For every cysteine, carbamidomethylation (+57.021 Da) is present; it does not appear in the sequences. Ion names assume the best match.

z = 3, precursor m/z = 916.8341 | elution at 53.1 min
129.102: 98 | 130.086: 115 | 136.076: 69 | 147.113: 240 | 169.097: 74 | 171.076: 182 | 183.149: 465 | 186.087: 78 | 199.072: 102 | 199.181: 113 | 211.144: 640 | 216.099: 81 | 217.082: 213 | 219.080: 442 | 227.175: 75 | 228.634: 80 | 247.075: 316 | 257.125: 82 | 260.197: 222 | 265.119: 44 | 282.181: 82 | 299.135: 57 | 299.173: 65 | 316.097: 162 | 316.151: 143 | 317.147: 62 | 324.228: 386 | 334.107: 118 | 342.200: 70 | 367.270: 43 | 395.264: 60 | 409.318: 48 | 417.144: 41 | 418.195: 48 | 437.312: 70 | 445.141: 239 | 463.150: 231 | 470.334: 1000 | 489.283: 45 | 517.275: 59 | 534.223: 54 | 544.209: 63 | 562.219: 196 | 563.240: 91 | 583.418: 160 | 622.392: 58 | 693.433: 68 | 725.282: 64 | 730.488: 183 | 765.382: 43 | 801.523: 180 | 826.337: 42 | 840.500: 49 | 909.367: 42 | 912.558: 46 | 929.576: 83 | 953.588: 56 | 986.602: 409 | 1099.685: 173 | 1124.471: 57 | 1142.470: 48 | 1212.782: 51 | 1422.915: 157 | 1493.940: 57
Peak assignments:
- 147.113: y1+
- 260.197: y2+
- 470.334: y4+
- 583.418: y5+
- 730.488: y6+
- 801.523: y7+
- 929.576: y8+
- 986.602: y9+
- 1099.685: y10+
- 1212.782: y11+
- 1422.915: y13+
- 1493.940: y14+
- 247.075: b2+
- 334.107: b3+
- 463.150: b4+
- 562.219: b5+
- 725.282: b6+
- 826.337: b7+
- 1142.470: b10+
- 129.102: y1-H2O+
- 130.086: y1-NH3+
- 912.558: y8-NH3+
- 316.097: b3-H2O+
- 445.141: b4-H2O+
- 544.209: b5-H2O+
- 909.367: b8-H2O+
- 219.080: a2+
- 534.223: a5+
- 169.097: internal AP
- 183.149: internal PL-CO
- 186.087: internal GQ
- 199.072: internal SE-H2O
- 199.181: internal LL-CO
- 211.144: internal PL
- 216.099: internal TN
- 217.082: internal SE
- 227.175: internal LL
- 257.125: internal GQA
- 265.119: internal YT
- 282.181: internal IAP
- 299.135: internal TTN-H2O
- 299.173: internal LGQ
- 316.151: internal SEV
- 317.147: internal TTN
- 324.228: internal PLL
- 395.264: internal IAPL
- 418.195: internal TTNT
- 437.312: internal PLLL
- 622.392: internal PLLLGQ
- 136.076: imm(Y)
Putative IDs: {"DMSEVYTTNTIAPLLLGQAFLPLLK": 0.98}
PTMs: none; Calculated monoisotopic mass: 2747.4819 Da; Explained intensity: 90%; Precursor neutral mass: 2747.480 Da; Order not fixed by the main ion series: D1-M2, T8-T10, P13-L14, P22-L23

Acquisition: The proteins had been digested by trypsin. Fragmentation by HCD; spectra measured on Q Exactive HF.